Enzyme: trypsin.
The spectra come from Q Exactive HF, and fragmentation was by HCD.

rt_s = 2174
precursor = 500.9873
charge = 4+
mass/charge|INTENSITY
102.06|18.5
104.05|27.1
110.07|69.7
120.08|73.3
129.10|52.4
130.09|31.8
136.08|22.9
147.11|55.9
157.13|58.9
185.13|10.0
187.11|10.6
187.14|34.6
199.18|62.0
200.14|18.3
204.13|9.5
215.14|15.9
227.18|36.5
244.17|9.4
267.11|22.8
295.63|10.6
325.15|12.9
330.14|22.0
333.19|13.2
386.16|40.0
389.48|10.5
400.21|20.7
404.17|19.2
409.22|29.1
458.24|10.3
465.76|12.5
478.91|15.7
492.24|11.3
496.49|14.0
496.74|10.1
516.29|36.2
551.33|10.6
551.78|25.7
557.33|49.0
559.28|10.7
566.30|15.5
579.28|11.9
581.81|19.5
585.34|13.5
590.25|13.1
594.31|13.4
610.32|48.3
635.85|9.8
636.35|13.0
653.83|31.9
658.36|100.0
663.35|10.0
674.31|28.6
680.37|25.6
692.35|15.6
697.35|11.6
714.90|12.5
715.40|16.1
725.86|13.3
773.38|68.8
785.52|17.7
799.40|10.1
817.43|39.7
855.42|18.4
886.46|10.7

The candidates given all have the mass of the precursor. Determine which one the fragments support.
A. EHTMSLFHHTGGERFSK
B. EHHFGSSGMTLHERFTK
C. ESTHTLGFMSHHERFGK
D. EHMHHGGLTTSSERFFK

EHHFGSSGMTLHERFTK, labeled B. The b and y ion matches total 2 for A, 15 for B, 3 for C and 3 for D.

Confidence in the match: high, 90%
Ion assignments: 102.06 a1+ | 104.05 Imm-M | 110.07 Imm-H | 120.08 Imm-F | 129.10 y1-H2O+ | 130.09 y1-NH3+ | 147.11 y1+ | 187.14 internal TL-CO | 215.14 internal TL | 267.11 b2+ | 295.63 b5-H2O++ | 386.16 b3-H2O+ | 400.21 y6-H2O++ | 404.17 b3+ | 409.22 y6++ | 465.76 y7++ | 496.49 p-H2O++++ | 496.74 p-NH3++++ | 516.29 y8++ | 551.33 y4+ | 581.81 y9++ | 590.25 b5-H2O+ | 610.32 y10++ | 653.83 y11++ | 663.35 y5-NH3+ | 680.37 y5+ | 697.35 y12++ | 725.86 y13++ | 799.40 y14++ | 817.43 y6+